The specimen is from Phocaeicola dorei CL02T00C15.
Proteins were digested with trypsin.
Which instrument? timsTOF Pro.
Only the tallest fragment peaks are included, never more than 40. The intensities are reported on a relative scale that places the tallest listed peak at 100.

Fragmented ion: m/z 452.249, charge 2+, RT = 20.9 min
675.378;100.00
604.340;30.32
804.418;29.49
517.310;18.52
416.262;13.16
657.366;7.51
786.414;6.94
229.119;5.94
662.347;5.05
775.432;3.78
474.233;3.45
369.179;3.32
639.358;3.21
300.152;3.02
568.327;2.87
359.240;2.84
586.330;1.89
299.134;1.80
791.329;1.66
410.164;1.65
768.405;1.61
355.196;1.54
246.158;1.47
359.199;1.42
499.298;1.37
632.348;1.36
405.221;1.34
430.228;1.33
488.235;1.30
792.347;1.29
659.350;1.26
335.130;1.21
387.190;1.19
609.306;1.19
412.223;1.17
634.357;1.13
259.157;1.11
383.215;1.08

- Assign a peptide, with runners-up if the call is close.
  VEASTGIAR (confidence 99%)

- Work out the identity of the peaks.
  675.378 is y7 | 604.340 is y6 | 804.418 is y8 | 517.310 is y5 | 416.262 is y4 | 657.366 is y7-H2O | 786.414 is y8-H2O | 229.119 is b2 | 369.179 is b4-H2O | 300.152 is b3 | 359.240 is y3 | 586.330 is y6-H2O | 246.158 is y2 | 499.298 is y5-H2O | 488.235 is b5 | 387.190 is b4 | 259.157 is y5++

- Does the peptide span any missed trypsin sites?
  No.

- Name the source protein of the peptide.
  Sirohydrochlorin cobaltochelatase (QNN11_13205, A0AA95HPW0), residues 96 to 104 (shared; other genes: 4).

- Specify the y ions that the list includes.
  y2, y3, y4, y5, y6, y7 and y8.

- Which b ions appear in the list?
  b2, b3, b4 and b5.